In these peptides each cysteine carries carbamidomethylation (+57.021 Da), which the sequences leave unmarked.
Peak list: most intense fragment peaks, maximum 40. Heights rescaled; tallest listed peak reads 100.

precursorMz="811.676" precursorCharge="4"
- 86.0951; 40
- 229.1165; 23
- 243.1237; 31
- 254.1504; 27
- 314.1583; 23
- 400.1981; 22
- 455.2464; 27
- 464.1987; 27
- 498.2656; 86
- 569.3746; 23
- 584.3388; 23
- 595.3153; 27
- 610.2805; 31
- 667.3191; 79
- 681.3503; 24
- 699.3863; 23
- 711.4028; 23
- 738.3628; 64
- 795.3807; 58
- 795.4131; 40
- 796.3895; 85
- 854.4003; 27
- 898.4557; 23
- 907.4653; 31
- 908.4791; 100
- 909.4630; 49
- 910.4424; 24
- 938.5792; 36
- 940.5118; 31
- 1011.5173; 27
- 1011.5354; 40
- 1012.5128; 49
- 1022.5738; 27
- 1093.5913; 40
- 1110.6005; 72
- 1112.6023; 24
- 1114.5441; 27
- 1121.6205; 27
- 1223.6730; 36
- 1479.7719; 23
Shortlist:
- LGNNVSIGANAVIESGVELGDNVIIGAGCFVGK (very likely)
Mods: only the fixed ones
Backbone bonds with an ion: 8 of 32
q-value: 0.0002
Observed mass: 3242.675 Da
What each peak is: imm. L/I (86.0951); internal VE (229.1165); internal GCFV (464.1987); b5 (498.2656); y6 (667.3191); b7-17 (681.3503); y7 (738.3628); y8 (795.3807); y9 (908.4791); b11 (1011.5173); b12 (1110.6005); b13 (1223.6730); b16-17 (1479.7719)

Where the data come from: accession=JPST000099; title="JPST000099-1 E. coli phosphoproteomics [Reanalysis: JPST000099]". The material is from Escherichia coli. Sample details: extract: phosphopeptide enrichment. Protein cleavage by trypsin. Analysis was carried out on TripleTOF 5600.